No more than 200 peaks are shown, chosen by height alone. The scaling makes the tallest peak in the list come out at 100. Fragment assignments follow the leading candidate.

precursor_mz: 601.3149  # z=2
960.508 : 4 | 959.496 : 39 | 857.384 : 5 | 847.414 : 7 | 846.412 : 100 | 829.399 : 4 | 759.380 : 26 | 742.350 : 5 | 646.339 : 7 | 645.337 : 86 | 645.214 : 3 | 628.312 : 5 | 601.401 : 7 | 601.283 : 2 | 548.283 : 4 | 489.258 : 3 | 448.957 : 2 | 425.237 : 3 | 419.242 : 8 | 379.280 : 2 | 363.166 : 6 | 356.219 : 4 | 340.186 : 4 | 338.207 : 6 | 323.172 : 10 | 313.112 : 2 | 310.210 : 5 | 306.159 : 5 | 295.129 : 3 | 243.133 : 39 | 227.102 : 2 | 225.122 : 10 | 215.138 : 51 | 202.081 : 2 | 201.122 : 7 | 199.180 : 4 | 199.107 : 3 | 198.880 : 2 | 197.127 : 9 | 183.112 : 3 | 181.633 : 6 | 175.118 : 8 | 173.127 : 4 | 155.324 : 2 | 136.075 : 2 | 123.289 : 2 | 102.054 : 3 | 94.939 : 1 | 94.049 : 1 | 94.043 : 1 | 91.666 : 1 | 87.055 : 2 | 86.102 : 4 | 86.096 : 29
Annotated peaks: {"846.412": "y7", "645.337": "y5", "215.138": "a2", "959.496": "y8", "243.133": "b2", "86.096": "Imm-L/I", "759.380": "y6", "323.172": "y5(2+)", "225.122": "b2-H2O", "175.118": "y1", "419.242": "y3", "847.414": "y7+i", "201.122": "internal-IS", "646.339": "y5+i", "338.207": "b3-H2O", "628.312": "y5-NH3", "742.350": "y6-NH3", "306.159": "y2", "340.186": "internal-PEL", "960.508": "y8+i", "173.127": "internal-IS-CO", "356.219": "b3", "548.283": "y4", "425.237": "b4-H2O", "102.054": "a1", "199.107": "internal-PE-CO", "183.112": "internal-IS-H2O", "202.081": "internal-SN", "227.102": "internal-PE", "87.055": "Imm-N"}
Hits: {"ELISNPELMR": "99%"}
Mods: none
Elemental formula: C51H88N14O17S
Precursor error: -1.7 ppm
Matched intensity: 86%
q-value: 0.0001
Neutral mass: 1200.615 Da
Peptide ends: one end was not made by the enzyme

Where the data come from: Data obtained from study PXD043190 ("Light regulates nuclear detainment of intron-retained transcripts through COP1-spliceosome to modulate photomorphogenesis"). The sample originates from Arabidopsis thaliana. Sample details: genotype: DCS1 overexpression (YFP tag); treatment: immunoprecipitation bait DCS1 (YFP tag). Cleaved with trypsin. Spectra were recorded on Orbitrap Fusion using HCD fragmentation.